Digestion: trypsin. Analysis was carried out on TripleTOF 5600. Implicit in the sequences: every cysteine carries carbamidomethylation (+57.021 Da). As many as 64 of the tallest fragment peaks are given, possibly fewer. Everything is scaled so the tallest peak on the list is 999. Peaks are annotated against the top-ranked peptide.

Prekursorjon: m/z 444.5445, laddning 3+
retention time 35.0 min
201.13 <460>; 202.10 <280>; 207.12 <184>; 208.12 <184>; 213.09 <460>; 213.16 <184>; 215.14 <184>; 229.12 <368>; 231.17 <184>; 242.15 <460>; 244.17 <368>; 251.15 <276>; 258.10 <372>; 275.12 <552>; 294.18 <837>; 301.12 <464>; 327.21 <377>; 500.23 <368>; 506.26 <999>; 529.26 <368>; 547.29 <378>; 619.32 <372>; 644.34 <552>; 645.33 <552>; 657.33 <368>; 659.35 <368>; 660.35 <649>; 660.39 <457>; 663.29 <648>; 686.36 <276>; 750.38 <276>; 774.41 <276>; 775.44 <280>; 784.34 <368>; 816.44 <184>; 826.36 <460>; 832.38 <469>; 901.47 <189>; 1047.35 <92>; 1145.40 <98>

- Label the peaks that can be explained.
  * 275.12 = b2
* 294.18 = y2
* 500.23 = b4
* 506.26 = y4
* 529.26 = y8++
* 663.29 = b5
* 826.36 = b6
* 832.38 = y6

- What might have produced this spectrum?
  HHPQYYPDFK - 98%

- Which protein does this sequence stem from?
  Oxygen-dependent coproporphyrinogen-III oxidase, mitochondrial (cpox, A0A8C7PAM8), residues 303 to 312; the same sequence is also encoded elsewhere (other genes: 1).